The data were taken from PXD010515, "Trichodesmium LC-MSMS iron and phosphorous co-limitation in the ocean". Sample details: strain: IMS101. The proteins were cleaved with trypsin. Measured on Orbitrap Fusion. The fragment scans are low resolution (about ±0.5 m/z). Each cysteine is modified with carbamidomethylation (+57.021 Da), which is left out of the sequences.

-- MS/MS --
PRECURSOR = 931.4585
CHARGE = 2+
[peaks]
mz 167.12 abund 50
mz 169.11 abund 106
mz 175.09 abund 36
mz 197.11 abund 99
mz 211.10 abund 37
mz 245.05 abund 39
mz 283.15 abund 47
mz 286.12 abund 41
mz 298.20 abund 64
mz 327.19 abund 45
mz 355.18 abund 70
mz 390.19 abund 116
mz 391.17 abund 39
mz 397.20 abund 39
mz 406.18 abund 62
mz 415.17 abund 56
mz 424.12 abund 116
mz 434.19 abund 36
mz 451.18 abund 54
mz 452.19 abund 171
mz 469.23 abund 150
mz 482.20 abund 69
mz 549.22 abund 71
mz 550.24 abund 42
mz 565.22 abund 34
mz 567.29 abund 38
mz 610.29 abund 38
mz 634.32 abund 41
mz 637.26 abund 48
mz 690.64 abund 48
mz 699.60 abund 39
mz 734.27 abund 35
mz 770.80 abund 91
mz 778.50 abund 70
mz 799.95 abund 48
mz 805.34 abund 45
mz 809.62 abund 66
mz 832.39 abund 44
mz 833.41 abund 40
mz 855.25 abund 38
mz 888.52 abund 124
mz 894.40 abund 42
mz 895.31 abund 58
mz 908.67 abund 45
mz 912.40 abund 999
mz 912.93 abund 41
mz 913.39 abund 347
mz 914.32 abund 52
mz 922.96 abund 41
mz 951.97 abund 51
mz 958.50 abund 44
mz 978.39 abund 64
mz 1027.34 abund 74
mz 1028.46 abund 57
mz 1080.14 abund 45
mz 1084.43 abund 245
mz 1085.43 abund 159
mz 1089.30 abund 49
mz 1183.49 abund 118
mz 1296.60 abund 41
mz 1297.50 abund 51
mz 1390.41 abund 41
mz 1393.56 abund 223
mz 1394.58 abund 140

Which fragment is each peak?
175.09 = y1 +R; 390.19 = y3 +SQ; 912.40 = y7; 1027.34 = y8 +D; 1084.43 = y9 +G; 1183.49 = y10 +V; 1296.60 = y11 +L; 1393.56 = y12 +P; 197.11 = b2 +PV; 298.20 = b3 +T; 355.18 = b4 +G; 469.23 = b5 +N; 778.50 = b8 +PLV; 286.12 = y2-NH3; 894.40 = y7-H2O; 895.31 = y7-NH3; 451.18 = b5-H2O; 452.19 = b5-NH3; 549.22 = b6-NH3; 169.11 = a2; 327.19 = a4; 391.17 = y3 13C; 1028.46 = y8 13C; 1085.43 = y9 13C; 1394.58 = y12 13C

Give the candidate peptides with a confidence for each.
PVTGNPLVGDPFYDSQR - 0.99

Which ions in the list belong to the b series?
b2, b3, b4, b5 and b8.

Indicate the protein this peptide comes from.
Type II and III secretion system protein (Tery_1609, Q115D6), residues 504 to 520.

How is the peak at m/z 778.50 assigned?
m/z 778.50: b8, the first 8 residues (PVTGNPLV), charge 1+.